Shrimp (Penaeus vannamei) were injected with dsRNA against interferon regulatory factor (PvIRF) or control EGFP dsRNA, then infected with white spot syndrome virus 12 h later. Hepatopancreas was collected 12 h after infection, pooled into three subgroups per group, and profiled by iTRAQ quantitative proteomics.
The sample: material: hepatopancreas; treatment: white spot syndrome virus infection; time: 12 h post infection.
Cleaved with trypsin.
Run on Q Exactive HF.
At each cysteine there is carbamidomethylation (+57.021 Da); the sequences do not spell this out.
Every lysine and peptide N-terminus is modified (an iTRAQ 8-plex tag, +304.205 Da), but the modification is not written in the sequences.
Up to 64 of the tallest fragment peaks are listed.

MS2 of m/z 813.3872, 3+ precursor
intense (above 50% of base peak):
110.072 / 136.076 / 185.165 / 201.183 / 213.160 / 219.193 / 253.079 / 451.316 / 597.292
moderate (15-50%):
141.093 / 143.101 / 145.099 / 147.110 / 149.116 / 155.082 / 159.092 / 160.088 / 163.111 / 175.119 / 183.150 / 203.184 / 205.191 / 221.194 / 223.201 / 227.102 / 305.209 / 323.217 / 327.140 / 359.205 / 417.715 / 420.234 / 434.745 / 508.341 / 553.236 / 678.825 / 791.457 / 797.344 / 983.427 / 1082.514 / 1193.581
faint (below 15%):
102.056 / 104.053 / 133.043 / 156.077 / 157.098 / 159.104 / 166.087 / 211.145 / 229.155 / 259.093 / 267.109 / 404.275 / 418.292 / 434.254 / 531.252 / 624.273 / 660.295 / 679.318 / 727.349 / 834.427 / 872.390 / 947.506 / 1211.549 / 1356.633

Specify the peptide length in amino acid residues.
The peptide is 18 residues long.

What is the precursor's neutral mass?
Evaluating 3 × (m/z − 1.00728) gives 2437.140 Da.

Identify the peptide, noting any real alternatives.
REEDLMDYPLTFAPEHGN
Confidence: almost certain, 99%

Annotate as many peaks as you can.
102.056 immonium E
104.053 immonium M
110.072 immonium H
136.076 immonium Y
327.140 y3
417.715 b4++
553.236 y5
597.292 b7++
624.273 y6
678.825 b8++
727.349 b9++
834.427 b4
872.390 y8
947.506 b5
1082.514 y10
1193.581 b7
1356.633 b8

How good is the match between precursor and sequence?
The calculated m/z is 813.3915, so the error is -5.3 ppm.

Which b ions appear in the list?
b4, b5, b7, b8 and b9.